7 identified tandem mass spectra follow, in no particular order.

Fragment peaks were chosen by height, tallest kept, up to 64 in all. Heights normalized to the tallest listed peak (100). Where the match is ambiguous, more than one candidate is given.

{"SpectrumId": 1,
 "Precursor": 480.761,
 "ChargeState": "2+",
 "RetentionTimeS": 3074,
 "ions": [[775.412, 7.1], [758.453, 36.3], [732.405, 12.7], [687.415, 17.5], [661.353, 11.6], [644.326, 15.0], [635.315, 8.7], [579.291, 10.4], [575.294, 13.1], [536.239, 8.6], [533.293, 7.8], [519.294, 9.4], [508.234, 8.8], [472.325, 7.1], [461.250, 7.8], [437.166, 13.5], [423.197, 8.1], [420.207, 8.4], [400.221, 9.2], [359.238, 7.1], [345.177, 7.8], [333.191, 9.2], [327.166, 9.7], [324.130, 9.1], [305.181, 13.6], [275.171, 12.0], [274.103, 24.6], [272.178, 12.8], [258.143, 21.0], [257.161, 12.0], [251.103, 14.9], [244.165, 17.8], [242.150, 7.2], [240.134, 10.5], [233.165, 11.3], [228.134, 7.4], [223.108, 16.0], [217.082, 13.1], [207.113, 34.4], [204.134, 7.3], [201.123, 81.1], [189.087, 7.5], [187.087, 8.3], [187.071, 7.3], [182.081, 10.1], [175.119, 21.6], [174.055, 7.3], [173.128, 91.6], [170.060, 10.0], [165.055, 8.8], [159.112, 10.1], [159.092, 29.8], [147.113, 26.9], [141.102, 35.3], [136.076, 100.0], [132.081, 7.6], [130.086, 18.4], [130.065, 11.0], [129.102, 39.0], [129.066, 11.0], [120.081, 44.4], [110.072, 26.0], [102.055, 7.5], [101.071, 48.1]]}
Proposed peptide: LWQLDTGK (0.90)
Elemental formula: C44H69N11O13
Monoisotopic mass: 959.5076 Da
Matched intensity: 22%
Interpreted peaks: 101.071 = imm Q; 129.102 = y1-H2O; 130.086 = y1-NH3; 147.113 = y1; 159.092 = imm W; 204.134 = y2; 258.143 = y5-H2O++; 272.178 = a2; 305.181 = y3; 420.207 = y4; 533.293 = y5; 644.326 = y6-NH3; 661.353 = y6

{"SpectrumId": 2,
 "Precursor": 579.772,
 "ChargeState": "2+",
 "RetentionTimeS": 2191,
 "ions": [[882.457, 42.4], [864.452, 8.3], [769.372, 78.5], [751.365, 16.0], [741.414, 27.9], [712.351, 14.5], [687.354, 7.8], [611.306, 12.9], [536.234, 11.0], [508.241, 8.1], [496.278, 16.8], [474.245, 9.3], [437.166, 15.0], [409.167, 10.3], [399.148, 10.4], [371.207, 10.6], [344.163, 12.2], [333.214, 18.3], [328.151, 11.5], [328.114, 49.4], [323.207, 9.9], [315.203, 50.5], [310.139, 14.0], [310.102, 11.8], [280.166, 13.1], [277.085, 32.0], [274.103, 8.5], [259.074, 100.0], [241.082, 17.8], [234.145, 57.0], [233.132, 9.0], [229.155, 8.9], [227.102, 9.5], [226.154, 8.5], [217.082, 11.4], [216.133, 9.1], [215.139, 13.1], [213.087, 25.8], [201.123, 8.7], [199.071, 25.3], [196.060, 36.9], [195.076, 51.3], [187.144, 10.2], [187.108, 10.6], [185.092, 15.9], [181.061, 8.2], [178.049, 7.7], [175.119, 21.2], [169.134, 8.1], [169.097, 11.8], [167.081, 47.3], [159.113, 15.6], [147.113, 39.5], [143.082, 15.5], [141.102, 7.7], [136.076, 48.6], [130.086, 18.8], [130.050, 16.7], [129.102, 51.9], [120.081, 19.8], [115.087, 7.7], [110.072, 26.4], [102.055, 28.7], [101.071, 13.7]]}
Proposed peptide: EM(ox)IGTDYVSK (0.99)
Elemental formula: C49H79N11O19S
Monoisotopic mass: 1157.5274 Da
Matched intensity: 56%
Interpreted peaks: 102.055 = a1; 129.102 = y1-H2O; 130.086 = y1-NH3; 136.076 = imm Y; 147.113 = y1; 159.113 = int(VS-CO); 169.097 = int(VS-H2O); 187.108 = int(VS); 199.071 = int(TD-H2O); 213.087 = b2-CH4SO; 216.133 = y2-H2O; 217.082 = int(TD); 234.145 = y2; 259.074 = b2-H2O; 274.103 = int(GTD); 277.085 = b2; 315.203 = y3-H2O; 333.214 = y3; 437.166 = int(GTDY); 496.278 = y4; 611.306 = y5; 712.351 = y6; 751.365 = y7-H2O; 769.372 = y7; 864.452 = y8-H2O; 882.457 = y8

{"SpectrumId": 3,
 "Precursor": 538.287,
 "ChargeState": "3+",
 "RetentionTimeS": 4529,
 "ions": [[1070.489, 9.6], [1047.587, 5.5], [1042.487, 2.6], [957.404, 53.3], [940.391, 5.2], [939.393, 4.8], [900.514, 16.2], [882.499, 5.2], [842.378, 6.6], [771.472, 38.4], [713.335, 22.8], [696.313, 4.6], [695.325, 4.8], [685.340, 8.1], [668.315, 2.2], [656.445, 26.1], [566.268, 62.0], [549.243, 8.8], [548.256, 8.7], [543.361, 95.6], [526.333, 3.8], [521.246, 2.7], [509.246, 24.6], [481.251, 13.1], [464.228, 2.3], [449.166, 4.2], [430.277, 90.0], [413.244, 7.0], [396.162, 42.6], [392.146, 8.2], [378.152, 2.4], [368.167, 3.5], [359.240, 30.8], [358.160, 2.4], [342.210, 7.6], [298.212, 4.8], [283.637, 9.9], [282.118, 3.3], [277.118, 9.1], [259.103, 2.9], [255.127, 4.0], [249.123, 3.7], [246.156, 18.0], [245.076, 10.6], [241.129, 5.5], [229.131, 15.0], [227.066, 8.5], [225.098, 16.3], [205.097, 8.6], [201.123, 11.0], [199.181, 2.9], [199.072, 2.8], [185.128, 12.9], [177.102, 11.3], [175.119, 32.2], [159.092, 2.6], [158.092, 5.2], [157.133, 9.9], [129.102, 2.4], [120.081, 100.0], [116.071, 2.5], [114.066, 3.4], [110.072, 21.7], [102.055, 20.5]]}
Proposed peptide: HSGNIGFEDILAIAR (0.99)
Elemental formula: C71H113N21O22
Monoisotopic mass: 1611.8369 Da
Matched intensity: 95%
Interpreted peaks: 102.055 = imm E; 110.072 = imm H; 120.081 = imm F; 157.133 = int(LA-CO); 158.092 = y1-NH3; 175.119 = y1; 177.102 = int(GF-CO); 185.128 = int(LA); 205.097 = int(GF); 225.098 = b2; 227.066 = int(ED-H2O); 229.131 = y2-NH3; 245.076 = int(ED); 246.156 = y2; 249.123 = int(FE-CO); 255.127 = b5++; 259.103 = int(SGN); 277.118 = int(FE); 282.118 = b3; 283.637 = b6++; 298.212 = int(ILA); 342.210 = y3-NH3; 358.160 = int(EDI); 359.240 = y3; 368.167 = a4; 378.152 = b4-H2O; 392.146 = int(FED); 396.162 = b4; 430.277 = y4; 449.166 = int(GFED); 481.251 = a5; 509.246 = b5; 526.333 = y5-NH3; 543.361 = y5; 548.256 = b6-H2O; 549.243 = b6-NH3; 566.268 = b6; 656.445 = y6; 685.340 = a7; 695.325 = b7-H2O; 696.313 = b7-NH3; 713.335 = b7; 771.472 = y7; 842.378 = b8; 882.499 = y8-H2O; 900.514 = y8; 939.393 = b9-H2O; 940.391 = b9-H2O iso1; 957.404 = b9; 1042.487 = a10; 1047.587 = y9; 1070.489 = b10

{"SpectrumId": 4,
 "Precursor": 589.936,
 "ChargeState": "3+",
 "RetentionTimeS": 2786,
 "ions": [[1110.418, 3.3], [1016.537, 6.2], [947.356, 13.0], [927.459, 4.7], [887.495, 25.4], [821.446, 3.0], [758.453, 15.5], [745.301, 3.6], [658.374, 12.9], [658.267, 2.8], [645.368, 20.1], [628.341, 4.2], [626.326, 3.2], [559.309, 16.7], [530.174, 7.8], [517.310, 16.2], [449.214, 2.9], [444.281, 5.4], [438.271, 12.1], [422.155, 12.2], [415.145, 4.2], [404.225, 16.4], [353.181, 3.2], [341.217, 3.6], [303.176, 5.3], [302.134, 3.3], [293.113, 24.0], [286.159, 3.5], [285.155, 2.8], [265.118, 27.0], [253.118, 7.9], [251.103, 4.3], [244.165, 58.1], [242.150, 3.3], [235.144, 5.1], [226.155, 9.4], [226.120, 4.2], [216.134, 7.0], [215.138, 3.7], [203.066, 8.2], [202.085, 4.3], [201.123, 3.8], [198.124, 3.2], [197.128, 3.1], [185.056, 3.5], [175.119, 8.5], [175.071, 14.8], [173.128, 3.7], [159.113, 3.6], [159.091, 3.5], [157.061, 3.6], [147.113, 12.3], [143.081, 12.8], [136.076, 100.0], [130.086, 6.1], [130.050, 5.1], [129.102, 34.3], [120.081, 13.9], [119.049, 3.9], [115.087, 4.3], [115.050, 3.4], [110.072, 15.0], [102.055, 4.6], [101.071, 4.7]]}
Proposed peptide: DSSKPDSDDYVDSIPK (0.90)
Elemental formula: C74H114N18O32
Monoisotopic mass: 1766.7847 Da
Matched intensity: 47%
Interpreted peaks: 129.102 = y1-H2O; 130.086 = y1-NH3; 136.076 = imm Y; 147.113 = y1; 175.071 = a2; 185.056 = b2-H2O; 203.066 = b2; 226.155 = y2-H2O; 244.165 = y2; 302.134 = int(VDS); 415.145 = int(PDSD); 444.281 = y4; 530.174 = int(PDSDD); 559.309 = y5; 658.374 = y6; 821.446 = y7; 947.356 = b9; 1110.418 = b10

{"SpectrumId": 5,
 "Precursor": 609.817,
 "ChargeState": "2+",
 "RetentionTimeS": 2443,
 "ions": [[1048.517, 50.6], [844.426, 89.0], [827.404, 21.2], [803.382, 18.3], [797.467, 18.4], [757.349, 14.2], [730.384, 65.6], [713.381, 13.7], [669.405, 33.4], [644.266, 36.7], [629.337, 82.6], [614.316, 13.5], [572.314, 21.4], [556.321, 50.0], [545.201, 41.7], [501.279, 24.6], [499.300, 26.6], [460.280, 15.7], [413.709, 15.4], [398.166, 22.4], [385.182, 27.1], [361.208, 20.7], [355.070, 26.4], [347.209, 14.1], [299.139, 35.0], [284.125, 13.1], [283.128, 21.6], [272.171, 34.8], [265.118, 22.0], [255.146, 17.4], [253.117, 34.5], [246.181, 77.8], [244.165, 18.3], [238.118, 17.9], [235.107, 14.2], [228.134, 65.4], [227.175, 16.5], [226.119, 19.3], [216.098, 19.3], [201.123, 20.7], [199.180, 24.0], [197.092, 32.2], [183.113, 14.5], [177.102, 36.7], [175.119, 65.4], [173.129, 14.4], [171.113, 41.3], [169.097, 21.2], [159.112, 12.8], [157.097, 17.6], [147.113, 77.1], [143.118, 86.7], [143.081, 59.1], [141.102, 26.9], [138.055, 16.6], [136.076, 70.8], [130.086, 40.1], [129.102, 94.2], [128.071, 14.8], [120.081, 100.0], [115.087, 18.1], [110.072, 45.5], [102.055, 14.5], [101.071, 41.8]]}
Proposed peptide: GIGFNTGATQPR (0.99)
Elemental formula: C52H83N17O17
Monoisotopic mass: 1217.6153 Da
Matched intensity: 37%
Interpreted peaks: 101.071 = imm Q; 120.081 = imm F; 143.118 = a2; 171.113 = b2; 175.119 = y1; 228.134 = b3; 255.146 = y2-NH3; 272.171 = y2; 413.709 = y8-H2O++; 501.279 = y4; 572.314 = y5; 629.337 = y6; 730.384 = y7; 827.404 = y8-NH3; 844.426 = y8; 1048.517 = y10

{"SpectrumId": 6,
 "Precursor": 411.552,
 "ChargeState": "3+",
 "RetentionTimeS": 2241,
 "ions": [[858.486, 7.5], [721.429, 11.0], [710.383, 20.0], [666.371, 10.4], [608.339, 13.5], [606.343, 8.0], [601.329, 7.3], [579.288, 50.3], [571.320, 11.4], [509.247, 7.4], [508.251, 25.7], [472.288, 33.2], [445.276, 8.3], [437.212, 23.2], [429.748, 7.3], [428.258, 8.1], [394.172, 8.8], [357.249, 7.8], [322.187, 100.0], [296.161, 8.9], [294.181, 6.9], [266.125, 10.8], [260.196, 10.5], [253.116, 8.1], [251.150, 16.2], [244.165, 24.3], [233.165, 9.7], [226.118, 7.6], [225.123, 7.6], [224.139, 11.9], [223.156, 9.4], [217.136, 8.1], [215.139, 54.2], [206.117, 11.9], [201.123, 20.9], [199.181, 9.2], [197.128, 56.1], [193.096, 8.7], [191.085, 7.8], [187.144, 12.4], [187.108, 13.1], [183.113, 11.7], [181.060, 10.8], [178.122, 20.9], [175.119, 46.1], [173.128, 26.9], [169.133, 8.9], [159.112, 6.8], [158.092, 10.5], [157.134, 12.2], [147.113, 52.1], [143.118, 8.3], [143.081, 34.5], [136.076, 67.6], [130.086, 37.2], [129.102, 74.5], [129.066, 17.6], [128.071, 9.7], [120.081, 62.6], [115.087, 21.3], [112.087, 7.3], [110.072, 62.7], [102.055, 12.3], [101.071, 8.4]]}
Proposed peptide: LNM(ox)HLYNALK (0.99)
Elemental formula: C55H89N15O15S
Monoisotopic mass: 1231.6383 Da
Matched intensity: 27%
Interpreted peaks: 110.072 = imm H; 129.102 = y1-H2O; 130.086 = y1-NH3; 136.076 = imm Y; 147.113 = y1; 260.196 = y2; 296.161 = y5-NH3++; 429.748 = y7++; 445.276 = y4; 608.339 = y5; 721.429 = y6; 858.486 = y7

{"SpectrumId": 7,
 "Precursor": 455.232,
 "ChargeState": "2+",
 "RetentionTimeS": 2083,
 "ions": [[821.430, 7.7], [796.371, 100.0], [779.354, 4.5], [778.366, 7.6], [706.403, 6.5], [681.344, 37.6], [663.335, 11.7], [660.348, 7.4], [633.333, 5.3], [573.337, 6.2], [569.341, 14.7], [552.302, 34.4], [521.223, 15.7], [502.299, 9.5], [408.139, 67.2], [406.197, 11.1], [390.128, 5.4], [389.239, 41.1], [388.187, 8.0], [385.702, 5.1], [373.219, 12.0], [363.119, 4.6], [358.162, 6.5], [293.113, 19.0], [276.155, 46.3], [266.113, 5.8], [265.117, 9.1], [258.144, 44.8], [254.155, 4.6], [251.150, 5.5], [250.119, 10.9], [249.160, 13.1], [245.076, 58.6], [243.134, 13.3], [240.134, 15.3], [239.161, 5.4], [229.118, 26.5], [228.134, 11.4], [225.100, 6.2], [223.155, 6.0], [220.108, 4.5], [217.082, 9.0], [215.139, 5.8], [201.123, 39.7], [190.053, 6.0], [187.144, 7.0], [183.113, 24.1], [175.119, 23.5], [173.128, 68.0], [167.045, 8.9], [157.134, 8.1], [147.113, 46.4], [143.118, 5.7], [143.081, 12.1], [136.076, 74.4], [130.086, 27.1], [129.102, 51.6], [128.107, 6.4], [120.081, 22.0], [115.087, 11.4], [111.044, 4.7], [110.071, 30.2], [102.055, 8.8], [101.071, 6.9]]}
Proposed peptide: IDEYLEK (0.99)
Elemental formula: C41H64N8O15
Monoisotopic mass: 908.4491 Da
Matched intensity: 66%
Interpreted peaks: 102.055 = imm E; 129.102 = y1-H2O; 130.086 = y1-NH3; 136.076 = imm Y; 147.113 = y1; 201.123 = a2; 215.139 = int(LE-CO); 217.082 = int(DE-CO); 229.118 = b2; 243.134 = int(LE); 245.076 = int(DE); 258.144 = y2-H2O; 265.117 = int(EY-CO); 276.155 = y2; 293.113 = int(EY); 358.162 = b3; 388.187 = int(EYL-H2O); 389.239 = y3; 390.128 = int(DEY-H2O); 406.197 = int(EYL); 408.139 = int(DEY); 521.223 = b4; 552.302 = y4; 663.335 = y5-H2O; 681.344 = y5; 778.366 = y6-H2O; 796.371 = y6

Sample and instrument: The sample material stems from Drosophila melanogaster. The protease used was trypsin. Spectra from Q Exactive, fragmentation method HCD.